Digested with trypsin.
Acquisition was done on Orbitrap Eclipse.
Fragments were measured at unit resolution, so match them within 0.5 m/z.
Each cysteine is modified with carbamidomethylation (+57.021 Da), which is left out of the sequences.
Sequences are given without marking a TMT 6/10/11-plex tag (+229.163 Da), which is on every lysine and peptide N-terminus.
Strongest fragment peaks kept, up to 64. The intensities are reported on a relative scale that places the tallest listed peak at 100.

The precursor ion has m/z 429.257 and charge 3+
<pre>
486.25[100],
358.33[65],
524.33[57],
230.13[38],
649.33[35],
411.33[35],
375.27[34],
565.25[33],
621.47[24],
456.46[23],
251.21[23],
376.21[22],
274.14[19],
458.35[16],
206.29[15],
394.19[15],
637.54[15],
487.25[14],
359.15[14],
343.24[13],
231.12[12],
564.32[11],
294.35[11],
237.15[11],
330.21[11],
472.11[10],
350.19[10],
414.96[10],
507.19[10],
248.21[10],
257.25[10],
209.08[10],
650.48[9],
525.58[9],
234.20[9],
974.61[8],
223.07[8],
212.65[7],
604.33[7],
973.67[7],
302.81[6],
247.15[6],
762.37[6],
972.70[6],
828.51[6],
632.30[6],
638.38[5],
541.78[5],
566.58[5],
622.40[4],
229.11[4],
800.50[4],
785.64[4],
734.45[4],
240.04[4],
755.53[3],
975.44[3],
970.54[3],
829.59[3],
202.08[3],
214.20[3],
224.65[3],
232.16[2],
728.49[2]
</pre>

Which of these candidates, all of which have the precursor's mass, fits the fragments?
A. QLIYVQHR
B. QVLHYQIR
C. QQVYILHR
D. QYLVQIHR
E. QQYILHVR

Final answer: E, QQYILHVR. Matches among the b and y ions: 2 for A, 4 for B, 5 for C, 3 for D and 11 for E.

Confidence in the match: 99%
Labelled peaks:
274.14	y2+
411.33	y3+
206.29	y3++
524.33	y4+
637.54	y5+
800.50	y6+
358.33	b1+
486.25	b2+
649.33	b3+
762.37	b4+
257.25	y2-NH3+
394.19	y3-NH3+
632.30	b3-NH3+
330.21	a1+
458.35	a2+
359.15	b1+ M+1
487.25	b2+ M+1
638.38	y5+ M+1
650.48	b3+ M+1